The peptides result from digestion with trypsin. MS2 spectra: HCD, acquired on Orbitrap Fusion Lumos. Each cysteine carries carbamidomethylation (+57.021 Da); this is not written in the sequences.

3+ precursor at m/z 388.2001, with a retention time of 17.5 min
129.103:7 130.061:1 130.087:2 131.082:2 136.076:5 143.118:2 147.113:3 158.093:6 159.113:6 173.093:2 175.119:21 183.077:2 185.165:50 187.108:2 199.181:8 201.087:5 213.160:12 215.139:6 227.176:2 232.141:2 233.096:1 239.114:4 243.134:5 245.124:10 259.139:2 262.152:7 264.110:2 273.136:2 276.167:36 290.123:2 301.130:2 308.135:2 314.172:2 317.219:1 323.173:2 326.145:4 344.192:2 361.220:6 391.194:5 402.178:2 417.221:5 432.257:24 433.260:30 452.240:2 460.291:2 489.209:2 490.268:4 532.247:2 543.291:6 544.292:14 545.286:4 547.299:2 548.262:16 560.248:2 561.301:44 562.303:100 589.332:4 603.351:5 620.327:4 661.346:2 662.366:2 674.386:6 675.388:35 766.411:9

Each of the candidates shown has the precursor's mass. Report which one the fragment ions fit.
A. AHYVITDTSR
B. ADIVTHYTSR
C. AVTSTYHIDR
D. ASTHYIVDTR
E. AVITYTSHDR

Answer: D
Matched b and y ions stand at 2 for A, 2 for B, 1 for C, 8 for D and 1 for E.

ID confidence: 0.99
Matched peaks: {"131.082": "a2", "136.076": "immonium Y", "158.093": "y1-NH3", "175.119": "y1", "259.139": "y2-NH3", "276.167": "y2", "391.194": "y3", "452.240": "y7^2", "490.268": "y4", "560.248": "b5", "603.351": "y5", "766.411": "y6"}
Likely co-fragmented peptide: VLEAVSR [z=2] - b2 213.160, y2 262.152, y3 361.220, y4 432.257, y5 561.301, y6 674.386